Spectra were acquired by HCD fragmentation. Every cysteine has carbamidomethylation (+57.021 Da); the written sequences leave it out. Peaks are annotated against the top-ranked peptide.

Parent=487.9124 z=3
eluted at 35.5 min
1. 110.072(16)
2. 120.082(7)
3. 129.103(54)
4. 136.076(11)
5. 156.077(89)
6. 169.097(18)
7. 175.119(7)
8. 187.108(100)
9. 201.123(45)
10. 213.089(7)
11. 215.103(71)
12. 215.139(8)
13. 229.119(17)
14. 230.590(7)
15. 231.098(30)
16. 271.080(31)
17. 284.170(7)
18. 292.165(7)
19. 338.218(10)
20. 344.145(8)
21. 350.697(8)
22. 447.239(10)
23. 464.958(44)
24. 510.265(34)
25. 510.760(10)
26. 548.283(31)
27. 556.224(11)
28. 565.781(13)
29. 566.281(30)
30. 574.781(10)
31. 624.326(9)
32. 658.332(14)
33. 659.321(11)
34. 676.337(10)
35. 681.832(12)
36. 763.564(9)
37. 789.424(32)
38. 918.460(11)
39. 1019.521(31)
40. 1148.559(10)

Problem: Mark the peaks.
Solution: imm. H (110.072) | imm. Y (136.076) | y1 (156.077) | a2 (187.108) | VE-CO internal (201.123) | ET-H2O internal (213.089) | b2 (215.103) | VE internal (229.119) | ET internal (231.098) | y2 (284.170) | YK internal (292.165) | DVE internal (344.145) | y3 (447.239) | y8++ (510.265) | y4 (548.283) | y9-H2O++ (565.781) | y9++ (574.781) | y10++ (624.326) | y5-H2O (658.332) | y5-NH3 (659.321) | y5 (676.337) | y11++ (681.832) | y6 (789.424) | y7 (918.460) | y8 (1019.521) | y9 (1148.559)

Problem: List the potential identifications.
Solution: VDVETELQTYKH
Reliability: secure

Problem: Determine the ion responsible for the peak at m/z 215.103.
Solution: The ion b2 gives the peak at m/z 215.103; it corresponds to the first 2 residues (VD), charge 1+.

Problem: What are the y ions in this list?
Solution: y1, y2, y3, y4, y5, y6, y7, y8, y9, y10 and y11.